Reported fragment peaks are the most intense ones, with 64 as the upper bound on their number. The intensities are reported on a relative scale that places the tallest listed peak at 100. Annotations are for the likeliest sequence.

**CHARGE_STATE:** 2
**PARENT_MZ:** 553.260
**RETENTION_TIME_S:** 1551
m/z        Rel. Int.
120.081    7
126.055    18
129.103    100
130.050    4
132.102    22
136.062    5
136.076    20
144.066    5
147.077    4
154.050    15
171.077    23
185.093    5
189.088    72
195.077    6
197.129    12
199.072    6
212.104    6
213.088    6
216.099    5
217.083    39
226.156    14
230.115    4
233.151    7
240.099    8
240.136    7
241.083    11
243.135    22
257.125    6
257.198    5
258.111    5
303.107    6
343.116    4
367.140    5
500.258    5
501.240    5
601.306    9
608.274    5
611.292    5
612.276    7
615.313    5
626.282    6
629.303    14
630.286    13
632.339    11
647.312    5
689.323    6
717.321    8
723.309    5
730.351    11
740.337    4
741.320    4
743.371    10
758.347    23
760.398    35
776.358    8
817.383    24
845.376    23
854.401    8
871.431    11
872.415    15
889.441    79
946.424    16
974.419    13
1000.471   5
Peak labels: 132.102: y1 +L, 632.339: y5, 760.398: y6 +Q, 889.441: y7 +E, 217.083: b2 +SE, 630.286: b5 +EQR, 717.321: b6 +S, 845.376: b7 +Q, 974.419: b8 +E, 243.135: y2-H2O, 615.313: y5-NH3, 743.371: y6-NH3, 871.431: y7-H2O, 872.415: y7-NH3, 1000.471: y8-H2O, 199.072: b2-H2O, 612.276: b5-H2O, 189.088: a2, 689.323: a6, 817.383: a7, 946.424: a8, 216.099: internal SQ, 230.115: internal EQ-CO, 240.099: internal EQ-H2O, 258.111: internal EQ, 500.258: internal QRSQ, 501.240: internal EQRS
Likeliest peptide: SEEQRSQEL, high
Mods: none
Elemental formula: C43H72N14O20
Share of listed intensity explained: 54%
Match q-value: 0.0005
Protein: Pleckstrin homology-like domain family B member 2 (PHLDB2, Q86SQ0)
Organism: Homo sapiens
Precursor neutral mass: 1104.505 Da

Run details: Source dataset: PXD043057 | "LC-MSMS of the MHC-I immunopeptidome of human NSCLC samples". Origin (species): Homo sapiens. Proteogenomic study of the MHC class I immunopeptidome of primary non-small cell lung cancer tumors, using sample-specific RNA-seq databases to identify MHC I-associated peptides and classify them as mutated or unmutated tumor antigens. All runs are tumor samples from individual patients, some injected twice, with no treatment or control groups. Recorded for this sample: material: lung tumor tissue; clinical group: non-small cell lung carcinoma; extract: MHC class I immunoprecipitation (W6/32), eluted peptides. Enzyme: none (no digestion step). These spectra were measured on orbitrap.